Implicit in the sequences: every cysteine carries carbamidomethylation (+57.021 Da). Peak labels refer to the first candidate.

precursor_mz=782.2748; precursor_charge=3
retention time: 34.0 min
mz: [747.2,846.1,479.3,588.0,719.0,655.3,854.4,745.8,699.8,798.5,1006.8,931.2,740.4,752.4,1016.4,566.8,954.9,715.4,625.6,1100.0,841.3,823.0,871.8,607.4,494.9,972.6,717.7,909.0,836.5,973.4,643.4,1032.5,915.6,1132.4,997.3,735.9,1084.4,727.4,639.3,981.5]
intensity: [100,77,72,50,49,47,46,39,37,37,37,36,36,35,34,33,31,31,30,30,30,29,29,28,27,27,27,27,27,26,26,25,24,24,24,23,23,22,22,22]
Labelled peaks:
ion	m/z
y8^2	566.8
b12^2	607.4
y5	655.3
y12^2	747.2
y6	841.3
b15^2	846.1
y7	972.6
b10	997.3
y17^2	1006.8
b11	1084.4
b19^2	1100.0
y8	1132.4
Call: TACGDCTSGSSECMWCSNM[Oxidation]K
Assignment confidence: good
Chemical formula: C87H137N27O37S6
Calculated monoisotopic mass: 2343.7993 Da
Mass error: +1.4 ppm
Bond coverage: 9 of 19
Source protein: Attractin (ATRN, O75882)
Residues: 937-956
Species: Homo sapiens

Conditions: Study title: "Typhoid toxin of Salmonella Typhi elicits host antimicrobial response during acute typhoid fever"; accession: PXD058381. The sample was taken from Homo sapiens. Recorded for this sample: material: blood plasma, immunodepleted of 14 abundant proteins. Proteins were subjected to digestion with trypsin. Instrument: LTQ Orbitrap Elite (fragmentation by CID). The fragment scans are low resolution (about ±0.5 m/z).